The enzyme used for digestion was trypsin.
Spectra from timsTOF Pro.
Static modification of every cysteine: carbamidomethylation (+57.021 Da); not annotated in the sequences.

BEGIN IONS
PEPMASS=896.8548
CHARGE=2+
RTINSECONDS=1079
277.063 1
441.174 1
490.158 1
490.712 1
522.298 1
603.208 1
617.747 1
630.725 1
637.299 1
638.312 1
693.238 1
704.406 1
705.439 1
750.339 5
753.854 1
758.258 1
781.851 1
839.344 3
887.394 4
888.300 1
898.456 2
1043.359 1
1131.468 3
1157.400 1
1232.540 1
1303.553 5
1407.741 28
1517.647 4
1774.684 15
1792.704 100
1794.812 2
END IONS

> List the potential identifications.
DCVDATDEHNCSEIK (prob. 0.99)

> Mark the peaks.
- 490.158: b4
- 750.339: y6
- 758.258: b13-H2O(2+)
- 839.344: y14(2+)
- 887.394: y7
- 888.300: b8-H2O
- 1043.359: b9
- 1131.468: y9
- 1157.400: b10
- 1232.540: y10
- 1303.553: y11
- 1517.647: y13
- 1792.704: precursor

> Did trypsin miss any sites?
No missed cleavages.

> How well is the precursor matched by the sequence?
The theoretical m/z is 896.8593, which gives an error of -5.0 ppm.

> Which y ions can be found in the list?
y6, y7, y9, y10, y11, y13 and y14.